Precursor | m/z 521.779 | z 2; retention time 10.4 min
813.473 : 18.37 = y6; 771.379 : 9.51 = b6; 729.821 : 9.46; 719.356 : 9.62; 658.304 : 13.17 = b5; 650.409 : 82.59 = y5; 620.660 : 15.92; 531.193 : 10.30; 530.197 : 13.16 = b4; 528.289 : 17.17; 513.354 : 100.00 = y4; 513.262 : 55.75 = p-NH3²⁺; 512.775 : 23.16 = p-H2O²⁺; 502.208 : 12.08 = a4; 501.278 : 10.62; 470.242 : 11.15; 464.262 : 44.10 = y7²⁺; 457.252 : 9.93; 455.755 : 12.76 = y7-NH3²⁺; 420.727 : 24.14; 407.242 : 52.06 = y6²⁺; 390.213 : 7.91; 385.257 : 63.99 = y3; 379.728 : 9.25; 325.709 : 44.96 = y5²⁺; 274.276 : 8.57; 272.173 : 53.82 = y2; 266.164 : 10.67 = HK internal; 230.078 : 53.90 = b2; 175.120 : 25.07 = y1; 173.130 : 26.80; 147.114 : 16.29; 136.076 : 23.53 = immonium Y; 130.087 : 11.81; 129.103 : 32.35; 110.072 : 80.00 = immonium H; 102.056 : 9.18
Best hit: DNYHKLPR 99%
Modified residues: none
Formula: C46H71N15O13
Share of listed intensity explained: 77%
Neutral mass: 1041.543 Da
Stretches of unproven order: none

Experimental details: The sample was obtained from Desulfofundulus sp. TPOSR. Experimental condition: strain: TPOSR (DSM 110707); genome: GCF_011393055.1; material: cells; treatment: lactate (20 mM) as electron donor; time: mid-exponential phase. Digest: trypsin. Acquisition: HCD on Orbitrap Exploris 480.